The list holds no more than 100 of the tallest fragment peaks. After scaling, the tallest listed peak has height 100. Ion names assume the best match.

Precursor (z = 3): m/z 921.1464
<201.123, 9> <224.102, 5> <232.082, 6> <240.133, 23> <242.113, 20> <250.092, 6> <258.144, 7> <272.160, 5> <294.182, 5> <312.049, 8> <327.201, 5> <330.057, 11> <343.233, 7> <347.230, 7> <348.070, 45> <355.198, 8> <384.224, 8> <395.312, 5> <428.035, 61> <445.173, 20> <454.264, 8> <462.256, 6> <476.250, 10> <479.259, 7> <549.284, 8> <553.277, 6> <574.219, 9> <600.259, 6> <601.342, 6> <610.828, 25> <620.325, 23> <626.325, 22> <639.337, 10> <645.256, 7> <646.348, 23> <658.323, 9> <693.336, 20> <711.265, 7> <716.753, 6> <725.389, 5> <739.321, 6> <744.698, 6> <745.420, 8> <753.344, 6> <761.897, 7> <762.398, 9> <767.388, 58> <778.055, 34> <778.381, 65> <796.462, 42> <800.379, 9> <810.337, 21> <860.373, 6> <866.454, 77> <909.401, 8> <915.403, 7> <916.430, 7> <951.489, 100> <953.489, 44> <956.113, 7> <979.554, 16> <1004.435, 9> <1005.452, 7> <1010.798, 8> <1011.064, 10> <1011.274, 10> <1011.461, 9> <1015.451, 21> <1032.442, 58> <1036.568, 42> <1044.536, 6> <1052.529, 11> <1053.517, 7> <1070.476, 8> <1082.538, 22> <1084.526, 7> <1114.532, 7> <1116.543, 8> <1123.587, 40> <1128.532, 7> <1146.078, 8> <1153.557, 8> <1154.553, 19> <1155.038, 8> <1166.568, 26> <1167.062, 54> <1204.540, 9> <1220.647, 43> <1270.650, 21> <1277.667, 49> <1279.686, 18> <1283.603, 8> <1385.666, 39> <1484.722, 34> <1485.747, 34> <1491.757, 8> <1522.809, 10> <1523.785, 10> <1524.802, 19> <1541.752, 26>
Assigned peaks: 347.23 [y3 +SLK], 462.26 [y4 +D], 549.28 [y5 +S], 620.33 [y6 +A], 767.39 [y7 +F], 866.45 [y8 +V], 979.55 [y9 +I], 1036.57 [y10 +G], 1220.65 [y12 +PS], 610.83 [y12++], 1277.67 [y13 +G], 639.34 [y13++], 1491.76 [y15 +DV], 258.14 [b3 +VSA], 951.49 [b10], 476.25 [b10++], 1052.53 [b11 +T], 1123.59 [b12 +A], 1270.65 [b13 +F], 1385.67 [b14 +D], 693.34 [b14++], 1484.72 [b15 +V], 1541.75 [b16 +G], 240.13 [b3-H2O], 454.26 [b5-H2O], 553.28 [b12-H2O++], 201.12 [internal-VT], 224.10 [internal-GPS-H2O], 242.11 [internal-GPS], 272.16 [internal-SAL], 355.20 [internal-PSGI]
Leading candidate: VSALTGEGHVTAFDVGPSGIVFASDSLK (0.90)
Modified residues: none | Calculated monoisotopic mass: 2760.3970 Da | Matched intensity: 43% | Cleavages seen: 16 of 27 | Protein's organism: Caulobacter vibrioides | Order not shown by the fragments: V1-A3, L4-V10, P17-S18, S26-K28

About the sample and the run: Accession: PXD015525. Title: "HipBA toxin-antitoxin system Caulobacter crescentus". Taxon: Caulobacter vibrioides NA1000. Conditions of this sample: strain: NA1000; material: cells; genotype: wild type; time: exponential phase; medium: PYE; extract: SCX fraction, IMAC phosphopeptide enrichment. Enzyme: trypsin. Instrument = Q Exactive; fragmentation = HCD.